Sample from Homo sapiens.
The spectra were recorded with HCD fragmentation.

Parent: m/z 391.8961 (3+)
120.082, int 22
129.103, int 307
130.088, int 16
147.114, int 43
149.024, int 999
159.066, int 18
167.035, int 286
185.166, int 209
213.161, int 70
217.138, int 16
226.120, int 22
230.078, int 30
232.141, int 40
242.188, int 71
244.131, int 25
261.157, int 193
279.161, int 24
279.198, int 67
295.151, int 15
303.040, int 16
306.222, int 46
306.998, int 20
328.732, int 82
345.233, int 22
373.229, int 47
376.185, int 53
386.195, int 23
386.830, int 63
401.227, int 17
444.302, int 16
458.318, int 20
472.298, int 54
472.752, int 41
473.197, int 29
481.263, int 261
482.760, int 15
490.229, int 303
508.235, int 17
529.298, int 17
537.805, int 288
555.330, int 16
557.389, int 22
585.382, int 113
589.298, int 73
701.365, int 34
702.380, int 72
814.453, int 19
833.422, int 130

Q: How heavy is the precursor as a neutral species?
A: From (m/z − 1.00728) × 3 we get 1172.666 Da.

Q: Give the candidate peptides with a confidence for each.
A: VIKMLVNDNK, probability 99%

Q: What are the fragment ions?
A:
129.10 → y1-H2O
130.09 → y1-NH3
147.11 → y1
185.17 → a2
213.16 → b2
230.08 → internal-ND
242.19 → internal-IK
244.13 → y2-NH3
261.16 → y2
295.15 → y5++
373.23 → internal-IKM
376.19 → y3
444.30 → a4
472.30 → b4
472.75 → y8-NH3++
473.20 → y4-NH3
481.26 → y8++
490.23 → y4
537.81 → y9++
557.39 → a5
585.38 → b5
589.30 → y5
702.38 → y6
833.42 → y7

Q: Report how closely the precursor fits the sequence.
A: Calculated m/z 391.8935 implies an error of +6.6 ppm.

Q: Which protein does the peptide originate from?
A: EF-hand domain-containing protein 1 (EFHC1, Q5JVL4), residues 409 to 418.

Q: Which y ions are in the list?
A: y1, y2, y3, y4, y5, y6, y7, y8 and y9.